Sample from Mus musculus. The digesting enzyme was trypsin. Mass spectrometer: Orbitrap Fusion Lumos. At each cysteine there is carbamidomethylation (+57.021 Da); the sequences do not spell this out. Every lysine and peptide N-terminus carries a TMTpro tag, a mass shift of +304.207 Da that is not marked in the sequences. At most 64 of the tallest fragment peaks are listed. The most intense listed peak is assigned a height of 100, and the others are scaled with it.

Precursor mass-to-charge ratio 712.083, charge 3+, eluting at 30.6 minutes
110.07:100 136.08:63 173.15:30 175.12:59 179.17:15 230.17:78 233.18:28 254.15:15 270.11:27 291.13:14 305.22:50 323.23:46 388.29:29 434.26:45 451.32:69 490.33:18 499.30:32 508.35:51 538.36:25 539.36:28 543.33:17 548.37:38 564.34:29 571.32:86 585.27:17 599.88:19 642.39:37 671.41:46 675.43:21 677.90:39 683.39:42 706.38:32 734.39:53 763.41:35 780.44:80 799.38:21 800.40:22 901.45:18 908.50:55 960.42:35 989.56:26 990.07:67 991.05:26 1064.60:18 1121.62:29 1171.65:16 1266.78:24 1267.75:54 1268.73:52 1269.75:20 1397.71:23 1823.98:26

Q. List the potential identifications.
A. KEFGGVGAPPSPGVAR
Confidence: 99%
Lower-ranked matches: none

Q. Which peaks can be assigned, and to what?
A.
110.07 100 unknown
136.08 63 unknown
173.15 30 unknown
175.12 59 y1
179.17 15 unknown
230.17 78 unknown
233.18 28 unknown
254.15 15 int(PGV)
270.11 27 unknown
291.13 14 unknown
305.22 50 whole tag
323.23 46 unknown
388.29 29 unknown
434.26 45 unknown
451.32 69 unknown
490.33 18 unknown
499.30 32 y5
508.35 51 unknown
538.36 25 unknown
539.36 28 unknown
543.33 17 unknown
548.37 38 unknown
564.34 29 b5^2
571.32 86 unknown
585.27 17 unknown
599.88 19 unknown
642.39 37 b7^2
671.41 46 unknown
675.43 21 unknown
677.90 39 b8^2
683.39 42 y7
706.38 32 unknown
734.39 53 unknown
763.41 35 y8-NH3
780.44 80 y8
799.38 21 unknown
800.40 22 unknown
901.45 18 unknown
908.50 55 y10
960.42 35 unknown
989.56 26 y11-H2O
990.07 67 unknown
991.05 26 unknown
1064.60 18 y12
1121.62 29 y13
1171.65 16 unknown
1266.78 24 unknown
1267.75 54 unknown
1268.73 52 unknown
1269.75 20 unknown
1397.71 23 y15
1823.98 26 unknown

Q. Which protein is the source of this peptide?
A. Synaptojanin-1 (Synj1, Q8CHC4), residues 1137 to 1152.

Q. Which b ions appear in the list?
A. b5, b7 and b8.

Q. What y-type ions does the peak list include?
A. y1, y5, y7, y8, y10, y12, y13 and y15.